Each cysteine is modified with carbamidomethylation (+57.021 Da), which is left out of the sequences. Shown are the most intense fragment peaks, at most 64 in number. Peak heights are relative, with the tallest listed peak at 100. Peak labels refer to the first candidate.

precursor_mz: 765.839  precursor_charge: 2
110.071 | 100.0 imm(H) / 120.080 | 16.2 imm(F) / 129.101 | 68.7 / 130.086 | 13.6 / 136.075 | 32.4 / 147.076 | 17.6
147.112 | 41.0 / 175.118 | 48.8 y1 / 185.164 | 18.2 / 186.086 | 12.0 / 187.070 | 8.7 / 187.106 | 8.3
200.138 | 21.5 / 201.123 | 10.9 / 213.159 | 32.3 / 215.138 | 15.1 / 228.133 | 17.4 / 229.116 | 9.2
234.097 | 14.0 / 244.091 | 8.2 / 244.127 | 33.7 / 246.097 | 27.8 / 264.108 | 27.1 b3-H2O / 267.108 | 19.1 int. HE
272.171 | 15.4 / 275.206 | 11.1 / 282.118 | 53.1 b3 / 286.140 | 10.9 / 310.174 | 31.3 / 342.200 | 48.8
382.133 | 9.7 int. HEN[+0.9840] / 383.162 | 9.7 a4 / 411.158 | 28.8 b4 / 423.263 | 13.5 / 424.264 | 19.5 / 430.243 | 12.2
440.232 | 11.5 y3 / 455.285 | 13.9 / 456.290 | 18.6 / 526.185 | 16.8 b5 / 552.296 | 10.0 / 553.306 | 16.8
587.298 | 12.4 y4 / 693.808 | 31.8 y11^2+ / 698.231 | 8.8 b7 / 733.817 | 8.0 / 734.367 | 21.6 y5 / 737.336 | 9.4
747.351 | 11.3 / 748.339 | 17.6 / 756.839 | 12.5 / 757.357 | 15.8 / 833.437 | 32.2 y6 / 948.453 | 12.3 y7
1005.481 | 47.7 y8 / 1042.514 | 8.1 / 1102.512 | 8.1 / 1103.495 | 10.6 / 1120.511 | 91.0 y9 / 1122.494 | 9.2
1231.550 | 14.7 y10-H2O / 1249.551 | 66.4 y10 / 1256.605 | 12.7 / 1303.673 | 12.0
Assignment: GSHEN[+0.9840]GDVFFQHR, probability 0.99
Formula: C66H91N21O22
Calculated monoisotopic mass: 1529.6648 Da
Backbone bonds with an ion: 10 of 12
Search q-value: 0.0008
Neutral mass: 1529.663 Da
Stretches of unproven order: G1-S2, Q11-H12

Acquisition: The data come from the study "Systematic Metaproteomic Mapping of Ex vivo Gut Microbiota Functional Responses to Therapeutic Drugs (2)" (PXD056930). The study tests how 312 therapeutic compounds affect the metaproteomes of six ex vivo cultured human gut microbiota, looking at functional redundancy and antimicrobial resistance proteins. This deposit holds two label-free runs from the drug-screen plates. Conditions of this sample: organism: human gut metagenome; material: feces (ex vivo cultured gut microbiota). The protease here was trypsin. Spectra were acquired by HCD fragmentation; the instrument was Orbitrap Exploris 480.